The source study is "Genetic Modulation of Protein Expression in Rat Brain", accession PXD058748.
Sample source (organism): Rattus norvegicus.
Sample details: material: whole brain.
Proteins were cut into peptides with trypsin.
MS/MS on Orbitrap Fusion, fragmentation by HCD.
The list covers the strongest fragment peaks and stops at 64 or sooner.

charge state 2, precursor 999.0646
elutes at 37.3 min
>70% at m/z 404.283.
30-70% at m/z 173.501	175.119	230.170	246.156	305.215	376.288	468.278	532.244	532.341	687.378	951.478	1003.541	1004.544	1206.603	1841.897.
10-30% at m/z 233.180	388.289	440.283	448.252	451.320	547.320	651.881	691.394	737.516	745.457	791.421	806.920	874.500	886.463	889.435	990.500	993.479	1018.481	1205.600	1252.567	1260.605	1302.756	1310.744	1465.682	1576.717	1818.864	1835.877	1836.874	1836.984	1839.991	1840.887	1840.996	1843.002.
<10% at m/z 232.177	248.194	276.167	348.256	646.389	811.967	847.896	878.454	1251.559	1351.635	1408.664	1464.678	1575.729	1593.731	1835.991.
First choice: (tmtpro)-K(tmtpro)LEESDALQEAR (very strong)
Modifications: a TMTpro tag on the N-terminus and a TMTpro tag on K1 | Chemical formula: C73[13C]14H147N19[15N]4O29 | Monoisotopic mass: 1996.1086 Da | Intensity explained: 21% | Protein: Mitochondrial import inner membrane translocase subunit TIM44 (Timm44, O35094) | Protein positions: 91-102 | Species: Rattus norvegicus
Peak labels:
y6 687.38
intact tag 305.22
y1 175.12
y2 246.16
b6 1310.74
y9 1018.48
b7^2+ 691.39
b1 737.52
y11 1260.61
y8 889.44
b9^2+ 811.97
Further peaks fit a co-eluting peptide: (tmtpro)-VQGSDSDEEVVVATTR (2+), giving y2 276.17, y4 448.25, b2 532.34, y5 547.32, y6 646.39, y7 745.46, b5 791.42, y8 874.50, b6 878.45, b7 993.48, y9 1003.54, y11 1205.60, b9 1251.56, y14 1464.68